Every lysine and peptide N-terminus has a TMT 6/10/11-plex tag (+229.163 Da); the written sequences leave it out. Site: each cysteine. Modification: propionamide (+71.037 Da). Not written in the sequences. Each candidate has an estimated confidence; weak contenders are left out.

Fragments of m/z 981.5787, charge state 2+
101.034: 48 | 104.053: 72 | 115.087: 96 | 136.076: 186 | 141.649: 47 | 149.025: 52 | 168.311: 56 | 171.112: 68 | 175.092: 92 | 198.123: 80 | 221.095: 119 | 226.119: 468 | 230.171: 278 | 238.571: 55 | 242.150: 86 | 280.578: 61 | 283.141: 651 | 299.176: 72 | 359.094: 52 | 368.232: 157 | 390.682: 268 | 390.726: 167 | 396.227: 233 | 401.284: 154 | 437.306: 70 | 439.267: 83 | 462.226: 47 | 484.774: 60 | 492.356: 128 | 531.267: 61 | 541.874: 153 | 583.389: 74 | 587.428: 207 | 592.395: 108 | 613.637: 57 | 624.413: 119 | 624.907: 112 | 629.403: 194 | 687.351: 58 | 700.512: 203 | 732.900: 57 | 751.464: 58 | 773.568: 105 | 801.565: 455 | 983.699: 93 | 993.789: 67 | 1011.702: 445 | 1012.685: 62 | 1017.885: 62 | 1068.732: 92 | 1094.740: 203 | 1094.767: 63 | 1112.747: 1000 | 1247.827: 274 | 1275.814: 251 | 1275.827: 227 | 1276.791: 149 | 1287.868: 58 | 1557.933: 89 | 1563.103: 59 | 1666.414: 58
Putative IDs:
1. KLTPITYPQGLAMA - 99%
Mods: only the fixed ones; Calculated mass: 1961.1426 Da; Share of listed intensity explained: 53%; Bonds covered: 8 of 13; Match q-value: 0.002; Source protein: Ras-related C3 botulinum toxin substrate 1 (Rac1, P63001); Position in protein: 133-146; Organism: Mus musculus; Neutral mass: 1961.143 Da; Termini: one end was not made by the enzyme; Order not shown by the fragments: P4-I5, P8-G10, L11-A12, M13-A14
Marked peaks: y2 (221.095), y7 (687.351), b1 (587.428), b2 (700.512), b3 (801.565), b5 (1011.702), b6 (1112.747), b7 (1275.814), b10 (1557.933), b6-H2O (1094.740), b7-H2O²⁺ (629.403), a3 (773.568), a5 (983.699), internal GLA (242.150), internal PQG (283.141), internal PQGL (396.227), imm M (104.053), imm Y (136.076), intact tag (230.171)

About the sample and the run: Sample from Mus musculus. Sample conditions: material: brain myelin; mixed conditions: wild type and FA2H knockout at 6, 13 and 17 months. Protease for the digest: trypsin. Tandem mass spectra were obtained on LTQ Orbitrap Velos. Charge deconvolution was applied to those fragments whose charge was readable.